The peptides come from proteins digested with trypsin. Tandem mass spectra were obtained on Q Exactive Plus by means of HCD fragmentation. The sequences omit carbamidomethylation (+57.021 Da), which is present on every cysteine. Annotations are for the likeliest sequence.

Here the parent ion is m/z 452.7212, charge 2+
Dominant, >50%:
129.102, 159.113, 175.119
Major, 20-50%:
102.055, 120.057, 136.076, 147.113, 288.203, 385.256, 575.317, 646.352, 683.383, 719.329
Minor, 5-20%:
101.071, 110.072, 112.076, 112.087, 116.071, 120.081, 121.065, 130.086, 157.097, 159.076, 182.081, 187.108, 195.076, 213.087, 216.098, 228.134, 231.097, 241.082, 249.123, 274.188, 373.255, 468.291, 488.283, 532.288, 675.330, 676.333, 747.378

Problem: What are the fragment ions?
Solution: 175.119 is y1; 274.188 is y2; 373.255 is y3; 488.283 is y4; 575.317 is y5; 646.352 is y6; 241.082 is b2-H2O; 102.055 is a1; 231.097 is a2; 112.087 is R-NH3 immonium

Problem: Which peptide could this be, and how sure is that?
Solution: EEASDVVR
Probability correct: 0.99

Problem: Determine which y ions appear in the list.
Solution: y1, y2, y3, y4, y5 and y6.

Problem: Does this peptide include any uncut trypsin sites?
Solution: None present.

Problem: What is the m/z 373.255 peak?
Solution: What appears at m/z 373.255 is y3, namely the last 3 residues (VVR), charge 1+.